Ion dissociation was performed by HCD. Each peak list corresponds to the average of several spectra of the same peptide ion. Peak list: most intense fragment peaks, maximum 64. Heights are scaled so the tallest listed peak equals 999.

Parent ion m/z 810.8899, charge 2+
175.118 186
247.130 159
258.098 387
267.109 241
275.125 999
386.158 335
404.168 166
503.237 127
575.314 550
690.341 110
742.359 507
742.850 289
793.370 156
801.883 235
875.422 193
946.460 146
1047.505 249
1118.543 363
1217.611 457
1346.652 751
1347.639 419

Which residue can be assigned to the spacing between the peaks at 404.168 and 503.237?
The two peaks differ by 99.069; this matches valine (V), residue mass 99.068.

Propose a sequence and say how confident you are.
1) HHEVATAGQN(deam)EVATR [0.99]

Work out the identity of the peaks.
b2 = 275.125 | y13 = 1346.652 | y5 = 575.314 | y14++ = 742.359 | y12 = 1217.611 | y13 isotope = 1347.639 | y11 = 1118.543 | b3-H2O = 386.158 | y14++ isotope = 742.850 | y10 = 1047.505 | internal-HE = 267.109 | prec-H2O++ = 801.883 | y8 = 875.422 | y1 = 175.118 | b3 = 404.168 | a2 = 247.130 | y9 = 946.460 | b4 = 503.237 | y6 = 690.341

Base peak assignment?
The peak at m/z 275.125 is b2: the first 2 residues (HH), charge 1+.

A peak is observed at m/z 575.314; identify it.
The ion y5 gives the peak at m/z 575.314; it corresponds to the last 5 residues (EVATR), charge 1+.